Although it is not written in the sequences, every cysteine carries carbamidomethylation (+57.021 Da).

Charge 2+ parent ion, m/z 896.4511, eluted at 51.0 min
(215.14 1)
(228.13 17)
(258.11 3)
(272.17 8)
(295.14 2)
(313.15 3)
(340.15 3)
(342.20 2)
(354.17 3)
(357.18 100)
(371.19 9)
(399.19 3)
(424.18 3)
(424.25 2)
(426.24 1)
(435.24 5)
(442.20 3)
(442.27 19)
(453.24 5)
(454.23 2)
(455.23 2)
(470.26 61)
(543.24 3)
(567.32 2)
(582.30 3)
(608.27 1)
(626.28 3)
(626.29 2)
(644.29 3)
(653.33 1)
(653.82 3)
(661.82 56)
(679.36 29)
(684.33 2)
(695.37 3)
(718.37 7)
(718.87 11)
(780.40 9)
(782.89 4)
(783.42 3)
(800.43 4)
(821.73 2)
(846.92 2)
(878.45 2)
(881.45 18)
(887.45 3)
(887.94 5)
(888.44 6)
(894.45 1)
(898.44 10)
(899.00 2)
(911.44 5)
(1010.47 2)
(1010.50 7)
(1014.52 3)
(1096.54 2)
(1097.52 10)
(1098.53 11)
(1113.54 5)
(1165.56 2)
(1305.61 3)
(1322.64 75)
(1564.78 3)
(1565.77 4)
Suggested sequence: VQEIPQSETTPFYPR, probability 99%
Modified residues: none; Elemental formula: C81H122N20O26; Calculated mass: 1790.8839 Da; Precursor mass error: +2.1 ppm; Explained intensity: 89%; Observed mass: 1790.888 Da
What each peak is: b2 at 228.13, int QE at 258.11, y2 at 272.17, int PQS-18 at 295.14, int PQS at 313.15, b3-17 at 340.15, b3 at 357.18, int QEI at 371.19, int IPQS at 426.24, y3 at 435.24, a4 at 442.27, b4-17 at 453.24, b4 at 470.26, int PQSET at 543.24, b5 at 567.32, y4 at 582.30, int PQSETT at 644.29, y11^2 at 661.82, y5 at 679.36, b6 at 695.37, y12^2 at 718.37, y12^2 iso1 at 718.87, y6 at 780.40, y13^2 at 782.89, y14^2 at 846.92, y7 at 881.45, precursor-18^2 at 887.45, precursor-17^2 at 887.94, precursor-17^2 iso1 at 888.44, b8 at 911.44, y8 at 1010.50, y9 at 1097.52, y9 iso1 at 1098.53, b10 at 1113.54, y11-17 at 1305.61, y11 at 1322.64, y13 at 1564.78, y13 iso1 at 1565.77

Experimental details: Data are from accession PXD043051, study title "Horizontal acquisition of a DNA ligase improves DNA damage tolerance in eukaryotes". Sample origin: Adineta vaga. Experimental condition: material: whole animal soluble protein extract. Digested with trypsin. Spectra were acquired on timsTOF Pro.